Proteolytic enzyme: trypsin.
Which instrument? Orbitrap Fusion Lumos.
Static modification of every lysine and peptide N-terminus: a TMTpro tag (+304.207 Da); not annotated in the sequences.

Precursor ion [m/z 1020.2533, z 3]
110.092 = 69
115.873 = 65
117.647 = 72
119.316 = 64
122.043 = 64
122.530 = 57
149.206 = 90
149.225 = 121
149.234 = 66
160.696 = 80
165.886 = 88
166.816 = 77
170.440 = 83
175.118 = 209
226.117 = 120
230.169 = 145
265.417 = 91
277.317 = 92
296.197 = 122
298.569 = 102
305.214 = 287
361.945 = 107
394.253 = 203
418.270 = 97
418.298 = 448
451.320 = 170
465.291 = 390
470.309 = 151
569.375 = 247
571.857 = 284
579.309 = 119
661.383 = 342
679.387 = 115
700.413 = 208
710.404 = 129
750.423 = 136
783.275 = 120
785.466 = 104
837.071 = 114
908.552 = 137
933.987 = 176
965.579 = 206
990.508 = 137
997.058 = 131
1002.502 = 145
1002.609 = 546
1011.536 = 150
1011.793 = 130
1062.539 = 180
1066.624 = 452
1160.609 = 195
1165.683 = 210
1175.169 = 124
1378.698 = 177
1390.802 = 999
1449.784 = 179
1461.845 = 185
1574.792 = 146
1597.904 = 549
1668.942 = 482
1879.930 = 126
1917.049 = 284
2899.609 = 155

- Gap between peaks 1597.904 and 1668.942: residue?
  The distance between the peaks is 71.038, which fits the residue mass of alanine (A), 71.037.

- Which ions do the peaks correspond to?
  175.118: y1, 226.117: internal PQ, 296.197: internal VPV, 305.214: cleaved tag, 418.298: b1, 470.309: y4, 569.375: y5, 571.857: b4++, 710.404: b3, 908.552: y8, 965.579: y9, 997.058: b12++, 1066.624: y10, 1165.683: y11, 1175.169: y19++, 1390.802: y13, 1461.845: y14, 1597.904: b8, 1668.942: b9, 1917.049: y18

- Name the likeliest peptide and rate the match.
  IYEKPQTEAPQVTGPIEVPVVR
Estimated probability: 0.99
Competing matches: none found

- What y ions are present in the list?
  y1, y4, y5, y8, y9, y10, y11, y13, y14, y18 and y19.